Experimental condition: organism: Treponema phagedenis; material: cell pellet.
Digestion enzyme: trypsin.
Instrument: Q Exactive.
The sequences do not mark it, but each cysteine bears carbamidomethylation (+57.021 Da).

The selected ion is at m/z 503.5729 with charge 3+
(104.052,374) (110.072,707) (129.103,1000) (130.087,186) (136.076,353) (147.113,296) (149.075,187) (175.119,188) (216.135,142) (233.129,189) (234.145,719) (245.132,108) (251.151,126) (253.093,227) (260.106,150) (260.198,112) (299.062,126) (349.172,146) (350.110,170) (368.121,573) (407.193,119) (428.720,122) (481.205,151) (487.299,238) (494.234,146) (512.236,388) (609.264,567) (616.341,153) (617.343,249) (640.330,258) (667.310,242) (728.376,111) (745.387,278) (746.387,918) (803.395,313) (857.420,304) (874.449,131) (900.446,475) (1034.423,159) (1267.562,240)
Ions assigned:
* 147.11 = y1+
* 234.15 = y2+
* 349.17 = y3+
* 512.24 = y4+
* 640.33 = y5+
* 803.40 = y6+
* 900.45 = y7+
* 1267.56 = y10+
* 494.23 = b5+
* 609.26 = b6+
* 129.10 = y1-H2O+
* 130.09 = y1-NH3+
* 216.14 = y2-H2O+
* 251.15 = int IH
* 253.09 = int HD
* 368.12 = int HDD
* 407.19 = int KYD
* 481.21 = int IHDD
* 667.31 = int PYKYD
* 110.07 = H immonium
* 136.08 = Y immonium
Best candidate: GAIHDDPYKYDSK
Conf.: 0.99
Monoisotopic mass: 1507.6943 Da | Backbone bonds with an ion: 9 of 12 | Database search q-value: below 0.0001 | Neutral mass: 1507.697 Da | Order taken from the database: G1-I3, H4-D5